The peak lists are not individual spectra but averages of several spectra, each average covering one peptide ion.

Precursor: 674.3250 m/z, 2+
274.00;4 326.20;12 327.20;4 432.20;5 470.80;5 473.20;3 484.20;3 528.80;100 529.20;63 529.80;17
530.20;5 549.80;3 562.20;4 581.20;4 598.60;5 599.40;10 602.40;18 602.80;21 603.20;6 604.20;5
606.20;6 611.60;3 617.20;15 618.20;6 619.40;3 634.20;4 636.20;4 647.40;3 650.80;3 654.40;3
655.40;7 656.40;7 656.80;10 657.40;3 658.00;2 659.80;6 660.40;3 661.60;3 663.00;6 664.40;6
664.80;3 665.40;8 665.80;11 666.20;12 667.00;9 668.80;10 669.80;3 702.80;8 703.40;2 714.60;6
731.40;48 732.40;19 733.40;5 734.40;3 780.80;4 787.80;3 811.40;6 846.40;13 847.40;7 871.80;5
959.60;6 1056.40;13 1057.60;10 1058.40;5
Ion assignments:
- 432.20: y4
- 634.20: y6
- 731.40: y7
- 846.40: y8
- 959.60: y9
- 1056.40: y10
- 528.80: y10^2
- 602.40: y11^2
- 274.00: b3-H2O
- 484.20: b5-H2O
- 599.40: b6-H2O
- 617.20: b6 or y6-NH3
- 665.40: precursor-H2O^2
- 666.20: precursor-NH3^2
- 732.40: y7 13C
- 847.40: y8 13C
- 1057.60: y10 13C
Putative IDs:
* GSFPLDPSDGEVK [near certain]
Formula: C59H90N14O22
Calculated mass: 1346.6354 Da
Order taken from the database: G1-S2, S8-D9, G10-K13

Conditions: The sample was sourced from Danio rerio. How were the ions fragmented? By CID. Fragment m/z values are accurate only to about 0.5.